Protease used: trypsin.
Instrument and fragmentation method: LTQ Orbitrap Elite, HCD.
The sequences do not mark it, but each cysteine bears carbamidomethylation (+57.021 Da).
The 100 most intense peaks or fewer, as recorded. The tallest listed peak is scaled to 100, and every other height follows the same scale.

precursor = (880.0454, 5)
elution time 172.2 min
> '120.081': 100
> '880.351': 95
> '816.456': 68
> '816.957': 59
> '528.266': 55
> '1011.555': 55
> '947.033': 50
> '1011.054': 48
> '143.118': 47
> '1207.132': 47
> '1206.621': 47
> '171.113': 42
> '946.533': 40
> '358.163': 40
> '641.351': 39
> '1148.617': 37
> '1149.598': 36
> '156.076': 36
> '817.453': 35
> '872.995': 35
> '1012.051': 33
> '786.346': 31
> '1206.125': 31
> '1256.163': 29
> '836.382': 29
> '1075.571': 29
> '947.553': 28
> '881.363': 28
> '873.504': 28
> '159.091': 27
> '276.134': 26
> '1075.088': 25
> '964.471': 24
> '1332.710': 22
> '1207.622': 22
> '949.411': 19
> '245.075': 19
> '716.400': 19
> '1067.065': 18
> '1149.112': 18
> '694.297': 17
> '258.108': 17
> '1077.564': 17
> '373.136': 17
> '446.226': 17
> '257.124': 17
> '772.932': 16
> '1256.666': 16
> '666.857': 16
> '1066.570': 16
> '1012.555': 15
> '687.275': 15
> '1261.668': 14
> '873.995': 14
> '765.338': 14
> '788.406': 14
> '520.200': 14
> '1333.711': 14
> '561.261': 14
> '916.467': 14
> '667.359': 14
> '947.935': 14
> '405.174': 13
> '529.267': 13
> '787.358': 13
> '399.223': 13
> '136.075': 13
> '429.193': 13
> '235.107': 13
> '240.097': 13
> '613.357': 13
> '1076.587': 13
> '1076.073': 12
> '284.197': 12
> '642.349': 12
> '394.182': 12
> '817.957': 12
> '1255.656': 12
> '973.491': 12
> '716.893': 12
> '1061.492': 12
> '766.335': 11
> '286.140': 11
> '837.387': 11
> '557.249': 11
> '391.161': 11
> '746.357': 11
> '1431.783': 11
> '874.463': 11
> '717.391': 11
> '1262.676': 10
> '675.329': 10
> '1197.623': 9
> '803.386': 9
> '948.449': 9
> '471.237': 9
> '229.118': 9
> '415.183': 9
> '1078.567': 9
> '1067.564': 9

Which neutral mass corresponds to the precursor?
From (m/z − 1.00728) × 5 we get 4395.191 Da.

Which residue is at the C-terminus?
Histidine [H].

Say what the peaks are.
120.081 = imm(F), 816.456 = y15++, 816.957 = y15++ 13C, 528.266 = b5, 1011.555 = y18++ 13C, 947.033 = y17++ 13C, 1011.054 = y18++, 143.118 = a2, 1207.132 = y21++ 13C2, 1206.621 = y21++ 13C, 171.113 = b2, 946.533 = y17++, 358.163 = internal-IDE, 641.351 = b6, 1148.617 = y10, 156.076 = y1, 817.453 = y15++ 13C2, 872.995 = y16++, 1012.051 = y18++ 13C2, 1206.125 = y21++, 1256.163 = y22++ 13C, 836.382 = y7, 276.134 = internal-FQ, 1075.088 = y19++, 964.471 = y8, 1332.710 = y12, 245.075 = internal-DE, 716.400 = y13++, 1067.065 = y19-NH3++ 13C, 694.297 = y5, 258.108 = internal-EQ, 1077.564 = y9, 373.136 = internal-QDE, 257.124 = y2, 772.932 = y14++, 1256.666 = y22++ 13C2, 666.857 = y12++, 1066.570 = y19-NH3++, 1012.555 = y18++ 13C3, 1261.668 = y11, 765.338 = y6, 788.406 = b7, 520.200 = internal-DFQE, 1333.711 = y12 13C, 916.467 = b8, 667.359 = y12++ 13C, 405.174 = internal-FQE, 529.267 = b5 13C, 399.223 = b4, 136.075 = imm(Y), 240.097 = internal-EQ-H2O, 613.357 = a6, 284.197 = b3, 642.349 = b6 13C, 394.182 = y3, 817.957 = y15++ 13C3, 1255.656 = y22++, 973.491 = b9, 766.335 = y6 13C, 286.140 = internal-GLD, 837.387 = y7 13C, 557.249 = y4, 391.161 = internal-DFQ, 1431.783 = y13, 1262.676 = y11 13C, 1197.623 = y21-NH3++, 229.118 = internal-ID, 1078.567 = y9 13C, 1067.564 = y19-NH3++ 13C2

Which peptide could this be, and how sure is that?
AVIDEIFQGLDANQDEQVDFQEFISLVAIALKAAHYHTH
Confidence: almost certain

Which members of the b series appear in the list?
b2, b3, b4, b5, b6, b7, b8 and b9.

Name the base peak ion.
m/z 120.081 corresponds to imm(F), i.e. the immonium ion of phenylalanine.

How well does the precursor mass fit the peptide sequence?
Theoretical m/z = 880.0435, thus error = +2.1 ppm.